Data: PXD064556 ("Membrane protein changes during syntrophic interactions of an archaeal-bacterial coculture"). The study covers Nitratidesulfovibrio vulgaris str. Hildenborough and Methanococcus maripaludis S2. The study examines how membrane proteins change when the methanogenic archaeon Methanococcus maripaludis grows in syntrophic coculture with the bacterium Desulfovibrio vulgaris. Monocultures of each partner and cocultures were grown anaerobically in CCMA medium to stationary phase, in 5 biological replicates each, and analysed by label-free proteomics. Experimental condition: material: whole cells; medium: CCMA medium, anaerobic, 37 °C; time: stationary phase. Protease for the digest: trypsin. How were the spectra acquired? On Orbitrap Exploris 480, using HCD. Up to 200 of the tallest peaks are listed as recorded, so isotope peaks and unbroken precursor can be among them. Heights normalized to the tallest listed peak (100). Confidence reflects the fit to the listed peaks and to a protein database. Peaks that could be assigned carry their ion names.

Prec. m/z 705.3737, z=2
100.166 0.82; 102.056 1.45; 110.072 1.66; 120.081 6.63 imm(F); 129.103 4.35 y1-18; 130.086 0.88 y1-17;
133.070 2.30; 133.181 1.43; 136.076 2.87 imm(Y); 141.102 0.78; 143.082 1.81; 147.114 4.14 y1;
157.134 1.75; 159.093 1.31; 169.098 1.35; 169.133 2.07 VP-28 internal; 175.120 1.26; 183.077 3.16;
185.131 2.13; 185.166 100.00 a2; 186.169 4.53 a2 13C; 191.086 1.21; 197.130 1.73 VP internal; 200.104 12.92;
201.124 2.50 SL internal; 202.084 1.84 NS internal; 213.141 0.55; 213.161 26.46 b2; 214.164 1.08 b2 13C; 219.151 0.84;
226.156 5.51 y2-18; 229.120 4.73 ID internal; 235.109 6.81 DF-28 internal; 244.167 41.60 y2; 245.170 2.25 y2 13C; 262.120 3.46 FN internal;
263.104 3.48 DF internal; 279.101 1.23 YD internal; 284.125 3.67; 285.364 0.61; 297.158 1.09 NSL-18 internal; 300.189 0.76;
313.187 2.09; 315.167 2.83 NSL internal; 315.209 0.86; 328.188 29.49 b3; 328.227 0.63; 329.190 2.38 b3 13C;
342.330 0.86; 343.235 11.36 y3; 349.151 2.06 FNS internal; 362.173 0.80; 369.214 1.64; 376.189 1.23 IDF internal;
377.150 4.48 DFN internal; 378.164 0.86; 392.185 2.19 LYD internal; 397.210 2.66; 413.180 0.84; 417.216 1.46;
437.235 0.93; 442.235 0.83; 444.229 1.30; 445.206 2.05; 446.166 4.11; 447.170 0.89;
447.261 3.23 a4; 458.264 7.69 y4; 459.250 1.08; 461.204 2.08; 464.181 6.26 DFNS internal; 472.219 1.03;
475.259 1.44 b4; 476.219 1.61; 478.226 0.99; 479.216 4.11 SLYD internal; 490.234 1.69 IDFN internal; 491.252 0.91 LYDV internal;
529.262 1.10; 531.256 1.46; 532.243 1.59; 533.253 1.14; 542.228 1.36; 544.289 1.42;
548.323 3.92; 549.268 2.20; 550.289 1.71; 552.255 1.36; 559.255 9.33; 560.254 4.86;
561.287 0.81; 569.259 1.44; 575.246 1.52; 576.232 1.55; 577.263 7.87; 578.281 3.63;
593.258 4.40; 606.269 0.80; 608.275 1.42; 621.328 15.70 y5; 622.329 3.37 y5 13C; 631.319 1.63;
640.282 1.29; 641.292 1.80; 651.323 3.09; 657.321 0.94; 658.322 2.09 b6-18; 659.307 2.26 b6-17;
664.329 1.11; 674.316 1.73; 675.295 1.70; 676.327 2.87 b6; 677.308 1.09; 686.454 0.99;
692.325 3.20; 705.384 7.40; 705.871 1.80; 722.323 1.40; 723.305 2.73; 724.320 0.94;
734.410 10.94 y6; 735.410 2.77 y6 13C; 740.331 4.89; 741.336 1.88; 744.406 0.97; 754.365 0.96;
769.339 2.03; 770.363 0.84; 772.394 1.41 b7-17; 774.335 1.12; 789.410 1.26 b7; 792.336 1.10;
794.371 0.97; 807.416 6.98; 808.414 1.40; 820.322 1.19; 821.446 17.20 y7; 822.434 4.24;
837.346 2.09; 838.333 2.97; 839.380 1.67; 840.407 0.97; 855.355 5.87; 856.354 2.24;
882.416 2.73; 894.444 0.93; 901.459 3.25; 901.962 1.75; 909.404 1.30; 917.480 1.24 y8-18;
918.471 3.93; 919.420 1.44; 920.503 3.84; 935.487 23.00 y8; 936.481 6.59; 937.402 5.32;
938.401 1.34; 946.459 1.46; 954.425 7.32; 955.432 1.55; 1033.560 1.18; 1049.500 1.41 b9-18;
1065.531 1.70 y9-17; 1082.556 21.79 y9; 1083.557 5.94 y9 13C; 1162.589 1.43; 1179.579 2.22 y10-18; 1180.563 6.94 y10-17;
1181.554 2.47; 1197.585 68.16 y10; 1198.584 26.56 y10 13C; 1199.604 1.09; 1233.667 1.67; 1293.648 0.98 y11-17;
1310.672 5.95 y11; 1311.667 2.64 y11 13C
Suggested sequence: VIDFNSLYDVPK
Match confidence: 0.99
Theoretical neutral mass: 1408.7238 Da
Matched intensity: 68%
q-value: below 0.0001
Protein match: Heat shock protein, Hsp20 family (DVU_2441, Q729B1)
Organism: Nitratidesulfovibrio vulgaris
Measured neutral mass: 1408.733 Da
Order not fixed by the main ion series: none